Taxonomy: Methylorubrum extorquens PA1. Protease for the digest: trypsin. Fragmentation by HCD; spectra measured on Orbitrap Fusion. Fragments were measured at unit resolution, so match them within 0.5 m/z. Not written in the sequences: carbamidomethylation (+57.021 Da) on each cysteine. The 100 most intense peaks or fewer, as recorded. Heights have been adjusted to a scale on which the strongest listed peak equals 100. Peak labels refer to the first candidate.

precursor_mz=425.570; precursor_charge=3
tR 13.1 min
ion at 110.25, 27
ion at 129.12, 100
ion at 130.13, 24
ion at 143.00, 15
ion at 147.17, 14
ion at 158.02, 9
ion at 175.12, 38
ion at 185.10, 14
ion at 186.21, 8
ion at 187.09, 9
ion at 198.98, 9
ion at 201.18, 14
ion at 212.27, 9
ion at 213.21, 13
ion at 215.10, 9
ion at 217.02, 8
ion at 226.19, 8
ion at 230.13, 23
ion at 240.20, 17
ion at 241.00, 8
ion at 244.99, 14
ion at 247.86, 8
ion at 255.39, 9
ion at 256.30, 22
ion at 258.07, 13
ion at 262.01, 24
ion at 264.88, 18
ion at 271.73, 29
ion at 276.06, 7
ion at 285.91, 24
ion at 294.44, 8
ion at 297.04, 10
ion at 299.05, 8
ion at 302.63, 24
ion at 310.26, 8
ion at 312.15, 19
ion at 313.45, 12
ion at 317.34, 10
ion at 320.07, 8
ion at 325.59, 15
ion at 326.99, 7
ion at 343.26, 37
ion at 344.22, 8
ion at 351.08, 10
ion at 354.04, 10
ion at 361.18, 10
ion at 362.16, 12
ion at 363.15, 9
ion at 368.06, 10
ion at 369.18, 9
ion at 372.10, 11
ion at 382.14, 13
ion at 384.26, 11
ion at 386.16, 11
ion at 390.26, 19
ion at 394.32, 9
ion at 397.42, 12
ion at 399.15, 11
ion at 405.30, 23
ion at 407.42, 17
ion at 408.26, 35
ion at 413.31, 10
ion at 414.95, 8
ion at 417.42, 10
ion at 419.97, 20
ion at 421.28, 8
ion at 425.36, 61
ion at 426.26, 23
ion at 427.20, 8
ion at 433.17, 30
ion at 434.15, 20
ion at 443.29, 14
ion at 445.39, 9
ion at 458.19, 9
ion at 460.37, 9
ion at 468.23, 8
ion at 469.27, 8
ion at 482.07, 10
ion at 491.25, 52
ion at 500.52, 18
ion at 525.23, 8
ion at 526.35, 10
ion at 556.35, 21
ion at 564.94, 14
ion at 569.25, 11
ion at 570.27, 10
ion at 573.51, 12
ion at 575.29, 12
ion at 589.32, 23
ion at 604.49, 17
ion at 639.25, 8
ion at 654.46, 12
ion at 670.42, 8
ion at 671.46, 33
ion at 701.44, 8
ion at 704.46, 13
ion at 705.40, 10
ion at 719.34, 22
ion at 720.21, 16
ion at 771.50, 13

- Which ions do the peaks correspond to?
  129.12 -> y1-H2O, 147.17 -> y1, 230.13 -> a2, 258.07 -> b2, 262.01 -> y2, 386.16 -> b3, 390.26 -> y3, 443.29 -> b4 or b8++, 445.39 -> y8++, 491.25 -> y4, 556.35 -> b5, 564.94 -> b10++ or y10-H2O++, 604.49 -> y5, 671.46 -> b6, 701.44 -> y6-H2O, 719.34 -> y6

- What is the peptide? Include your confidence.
  1. KEQGIDLTKDK (confident)

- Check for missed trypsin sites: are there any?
  Missed after K1 and K9; count 2.

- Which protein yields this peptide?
  Chaperone protein DnaK (dnaK, A9W6R7), residues 241 to 251.